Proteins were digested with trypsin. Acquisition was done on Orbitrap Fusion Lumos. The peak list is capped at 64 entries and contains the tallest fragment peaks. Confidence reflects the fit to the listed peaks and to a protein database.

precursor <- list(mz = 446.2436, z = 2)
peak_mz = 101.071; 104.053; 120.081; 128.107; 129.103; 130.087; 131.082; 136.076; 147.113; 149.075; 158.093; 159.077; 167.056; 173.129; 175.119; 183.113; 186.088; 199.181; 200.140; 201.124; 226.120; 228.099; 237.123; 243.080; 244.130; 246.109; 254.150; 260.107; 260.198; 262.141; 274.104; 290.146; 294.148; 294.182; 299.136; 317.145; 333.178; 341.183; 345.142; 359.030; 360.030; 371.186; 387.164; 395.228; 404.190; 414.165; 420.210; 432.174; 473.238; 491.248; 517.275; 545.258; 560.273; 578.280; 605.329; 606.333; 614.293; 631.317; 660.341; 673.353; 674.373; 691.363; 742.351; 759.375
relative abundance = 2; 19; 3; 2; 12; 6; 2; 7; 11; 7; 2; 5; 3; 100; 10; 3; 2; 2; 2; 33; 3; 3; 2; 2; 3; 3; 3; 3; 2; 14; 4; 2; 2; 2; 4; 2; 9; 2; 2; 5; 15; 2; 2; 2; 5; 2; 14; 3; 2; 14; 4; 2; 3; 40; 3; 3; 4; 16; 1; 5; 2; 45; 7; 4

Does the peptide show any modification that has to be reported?
No, there is none to report.

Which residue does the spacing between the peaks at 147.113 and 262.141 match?
The residue mass of aspartate (D) is 115.027, which matches the gap of 115.028.

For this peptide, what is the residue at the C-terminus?
K, lysine.

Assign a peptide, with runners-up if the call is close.
SLLSASADK [high, 99%]

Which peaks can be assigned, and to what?
129.103 is y1-H2O, 130.087 is y1-NH3, 131.082 is int. SA-CO, 147.113 is y1, 159.077 is int. SA, 173.129 is a2, 183.113 is b2-H2O, 201.124 is b2, 228.099 is int. SAS-H2O, 237.123 is y5-H2O 2+, 244.130 is y2-H2O, 246.109 is int. SAS, 262.141 is y2, 274.104 is int. SAD, 317.145 is int. SASA, 333.178 is y3, 345.142 is int. ASAD, 420.210 is y4, 473.238 is y5-H2O, 491.248 is y5, 560.273 is y6-H2O, 578.280 is y6, 673.353 is y7-H2O, 691.363 is y7

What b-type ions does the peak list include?
b2.

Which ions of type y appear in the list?
y1, y2, y3, y4, y5, y6 and y7.